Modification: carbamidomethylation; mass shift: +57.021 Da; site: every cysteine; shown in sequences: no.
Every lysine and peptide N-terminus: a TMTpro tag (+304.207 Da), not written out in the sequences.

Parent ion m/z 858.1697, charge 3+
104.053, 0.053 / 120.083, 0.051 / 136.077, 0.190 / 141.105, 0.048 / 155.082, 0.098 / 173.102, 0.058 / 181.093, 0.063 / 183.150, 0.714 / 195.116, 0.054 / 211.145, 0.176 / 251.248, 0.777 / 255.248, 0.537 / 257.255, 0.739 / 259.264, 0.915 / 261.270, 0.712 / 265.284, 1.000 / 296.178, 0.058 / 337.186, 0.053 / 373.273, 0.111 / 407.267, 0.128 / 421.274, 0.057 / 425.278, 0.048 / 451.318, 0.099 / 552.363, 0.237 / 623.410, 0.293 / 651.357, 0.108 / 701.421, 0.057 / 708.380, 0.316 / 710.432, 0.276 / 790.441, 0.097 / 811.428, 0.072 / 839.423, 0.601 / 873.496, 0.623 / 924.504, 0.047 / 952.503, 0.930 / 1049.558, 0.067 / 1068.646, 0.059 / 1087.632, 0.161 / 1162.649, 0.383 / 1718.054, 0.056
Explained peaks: 451.32 is y1; 552.36 is y2; 623.41 is y3; 710.43 is y4; 873.50 is y5; 1087.63 is y7; 651.36 is b4; 708.38 is b5; 839.42 is b6; 952.50 is b7; 1049.56 is b8; 1162.65 is b9; 811.43 is a6; 924.50 is a7; 701.42 is int PLLTIY; 104.05 is Imm-M; 136.08 is Imm-Y
Leading candidate: SSATGMLPIPLLTIYSATK
Confidence: very high
Modifications: only the fixed ones
Calculated monoisotopic mass: 2571.4843 Da
Bonds covered: 12 of 18
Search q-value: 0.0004
Source protein: Very-long-chain 3-oxoacyl-CoA reductase (Hsd17b12, G3HWX8)
Protein's organism: Cricetulus griseus
Precursor neutral mass: 2571.487 Da
Order not shown by the fragments: S1-T4, P10-L12, T13-I14

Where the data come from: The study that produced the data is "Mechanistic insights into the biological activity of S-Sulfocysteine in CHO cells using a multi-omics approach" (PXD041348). Taxon: Cricetulus griseus. Sample conditions: run type: fraction series; strain: CHO-K1 GS; material: cells; extract: tryptic peptides, high pH reversed-phase fraction; fraction: fraction 4. Proteins were cut into peptides with trypsin. Instrument used: timsTOF Pro.